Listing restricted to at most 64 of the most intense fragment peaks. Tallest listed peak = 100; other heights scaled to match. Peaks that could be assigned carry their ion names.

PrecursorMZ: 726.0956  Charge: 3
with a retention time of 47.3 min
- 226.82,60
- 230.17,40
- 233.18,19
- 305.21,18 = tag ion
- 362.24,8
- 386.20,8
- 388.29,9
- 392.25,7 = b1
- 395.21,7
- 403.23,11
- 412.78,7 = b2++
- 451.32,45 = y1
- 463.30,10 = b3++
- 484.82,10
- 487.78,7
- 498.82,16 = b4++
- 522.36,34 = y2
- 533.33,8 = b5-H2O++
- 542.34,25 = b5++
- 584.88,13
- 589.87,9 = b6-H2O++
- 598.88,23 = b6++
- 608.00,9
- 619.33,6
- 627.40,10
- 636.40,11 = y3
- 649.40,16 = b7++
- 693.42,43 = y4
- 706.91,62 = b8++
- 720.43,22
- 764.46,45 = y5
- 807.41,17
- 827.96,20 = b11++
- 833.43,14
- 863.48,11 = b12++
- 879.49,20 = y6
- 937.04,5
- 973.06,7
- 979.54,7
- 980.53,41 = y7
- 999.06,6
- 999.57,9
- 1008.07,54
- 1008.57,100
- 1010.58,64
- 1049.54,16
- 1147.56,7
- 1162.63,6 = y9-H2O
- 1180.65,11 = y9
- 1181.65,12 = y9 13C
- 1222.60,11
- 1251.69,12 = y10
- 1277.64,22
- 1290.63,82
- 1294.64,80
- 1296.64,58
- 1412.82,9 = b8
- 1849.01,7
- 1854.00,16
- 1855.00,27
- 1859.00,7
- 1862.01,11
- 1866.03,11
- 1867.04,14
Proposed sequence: (tmtpro)-SK(tmtpro)TASLTDAGNAK(tmtpro)
Probability correct: 99%
PTMs: a TMTpro tag on the N-terminus, a TMTpro tag on K2 and a TMTpro tag on K13; Calculated monoisotopic mass: 2175.2681 Da; Bonds covered: 12 of 12; Protein: Protein translocase subunit SecA (secA, Q6MR29); Position in protein: 258-270; Residues whose order the peaks leave open: none
Another precursor seems to contribute: (tmtpro)-GAGETSIELDR, charge 2, m/z 726.39; its peaks: y3 403.23, b4 619.33, b6 807.41, y7 833.43, b8 1049.54

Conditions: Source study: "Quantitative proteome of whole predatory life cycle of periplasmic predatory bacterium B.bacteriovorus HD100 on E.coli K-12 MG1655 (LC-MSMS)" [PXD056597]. Organism: Bdellovibrio bacteriovorus HD100. Conditions of this sample: strain: HD100 and K-12 MG1655; material: cell pellet; genotype: wild type; medium: Ca/HEPES buffer. The protease here was trypsin. Run on Orbitrap Fusion Lumos.